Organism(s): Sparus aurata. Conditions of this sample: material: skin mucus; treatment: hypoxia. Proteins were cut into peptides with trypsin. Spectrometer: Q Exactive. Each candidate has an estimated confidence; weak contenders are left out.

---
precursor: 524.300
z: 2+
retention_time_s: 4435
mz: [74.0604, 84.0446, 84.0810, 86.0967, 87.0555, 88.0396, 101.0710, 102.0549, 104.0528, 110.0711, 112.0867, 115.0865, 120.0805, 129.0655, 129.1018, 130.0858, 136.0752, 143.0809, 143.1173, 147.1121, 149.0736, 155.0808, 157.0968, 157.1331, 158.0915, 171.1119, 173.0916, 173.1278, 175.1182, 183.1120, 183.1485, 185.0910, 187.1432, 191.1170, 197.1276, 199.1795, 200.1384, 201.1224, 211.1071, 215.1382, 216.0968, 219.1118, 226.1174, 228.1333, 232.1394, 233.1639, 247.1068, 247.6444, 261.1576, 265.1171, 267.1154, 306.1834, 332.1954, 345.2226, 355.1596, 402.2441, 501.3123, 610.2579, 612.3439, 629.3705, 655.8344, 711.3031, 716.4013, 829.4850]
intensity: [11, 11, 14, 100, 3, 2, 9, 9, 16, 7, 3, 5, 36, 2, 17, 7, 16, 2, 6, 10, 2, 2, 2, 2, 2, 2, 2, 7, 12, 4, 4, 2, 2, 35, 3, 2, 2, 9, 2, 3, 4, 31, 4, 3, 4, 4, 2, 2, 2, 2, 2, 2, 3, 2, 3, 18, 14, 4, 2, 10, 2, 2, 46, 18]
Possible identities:
  AFISQVGLGR [99%]
Chemical formula: C47H78N14O13 | Matched intensity: 72% | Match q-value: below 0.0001 | Source protein: peptidylprolyl isomerase (FKBP10, A0A671XTI6) | Protein positions: 91-100 | Organism: Sparus aurata | Observed mass: 1046.585 Da
Peak labels: 84.0446 imm. Q-NH3; 86.0967 imm. L/I; 101.0710 imm. Q; 112.0867 imm. R-NH3; 120.0805 imm. F; 129.1018 int(VG-CO); 143.1173 int(GL-CO); 157.0968 int(VG); 158.0915 y1-NH3; 171.1119 int(GL); 173.1278 int(IS-CO); 175.1182 y1; 183.1120 int(IS-H2O); 191.1170 a2; 200.1384 int(QV-CO); 201.1224 int(IS); 216.0968 int(SQ); 219.1118 b2; 228.1333 int(QV); 232.1394 y2; 233.1639 int(FI-CO); 261.1576 int(FI); 332.1954 b3; 345.2226 y3; 402.2441 y4; 501.3123 y5; 612.3439 y6-NH3; 629.3705 y6; 716.4013 y7; 829.4850 y8